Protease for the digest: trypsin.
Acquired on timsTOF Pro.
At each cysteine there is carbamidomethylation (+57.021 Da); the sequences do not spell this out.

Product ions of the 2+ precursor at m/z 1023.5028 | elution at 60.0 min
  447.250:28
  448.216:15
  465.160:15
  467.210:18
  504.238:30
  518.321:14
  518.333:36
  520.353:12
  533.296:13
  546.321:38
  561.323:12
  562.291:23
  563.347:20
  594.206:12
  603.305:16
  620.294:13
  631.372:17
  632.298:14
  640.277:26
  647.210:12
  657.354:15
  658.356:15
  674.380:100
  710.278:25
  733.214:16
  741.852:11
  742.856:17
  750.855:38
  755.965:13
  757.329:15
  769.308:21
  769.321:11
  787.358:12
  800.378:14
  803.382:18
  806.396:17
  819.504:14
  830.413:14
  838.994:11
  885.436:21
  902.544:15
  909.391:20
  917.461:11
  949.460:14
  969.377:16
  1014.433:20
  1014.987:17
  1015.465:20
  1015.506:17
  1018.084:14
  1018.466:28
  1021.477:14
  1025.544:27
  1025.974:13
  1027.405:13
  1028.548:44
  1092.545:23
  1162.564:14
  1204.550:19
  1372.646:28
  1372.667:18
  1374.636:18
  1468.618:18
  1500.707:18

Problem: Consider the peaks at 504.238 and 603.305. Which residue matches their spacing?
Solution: The difference is 99.067, which corresponds to valine (V), residue mass 99.068.

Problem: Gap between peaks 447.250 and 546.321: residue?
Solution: Delta = 99.071; match: valine (V) (residue mass 99.068).

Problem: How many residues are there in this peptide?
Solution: A total of 19 residues.

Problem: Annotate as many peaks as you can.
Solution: 504.238 -> y4, 603.305 -> y5 +V, 803.382 -> y7 +EA, 1018.466 -> y10 +GSA, 1204.550 -> y11 +W, 1372.646 -> y13 +PA, 1500.707 -> y14 +Q, 750.855 -> y14^2+, 800.378 -> y15^2+ +V, 885.436 -> y17^2+ +LG, 447.250 -> b4, 546.321 -> b5 +V, 674.380 -> b6 +Q, 1028.548 -> b9 +PAW, 1372.667 -> b13, 741.852 -> y14-H2O^2+, 657.354 -> b6-NH3, 518.333 -> a5, 1014.987 -> precursor-NH3^2+

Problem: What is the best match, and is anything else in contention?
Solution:
* YLLGVQPAWGSAEAVDVDR (prob. 99%)

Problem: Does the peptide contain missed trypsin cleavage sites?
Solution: None present.

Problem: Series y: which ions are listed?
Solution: y4, y5, y7, y10, y11, y13, y14, y15 and y17.

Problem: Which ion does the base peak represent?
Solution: The annotation at m/z 674.380 is b6, which stands for the first 6 residues (YLLGVQ), charge 1+.

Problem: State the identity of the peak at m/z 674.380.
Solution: Peak at m/z 674.380, assigned b6: the first 6 residues (YLLGVQ), charge 1+.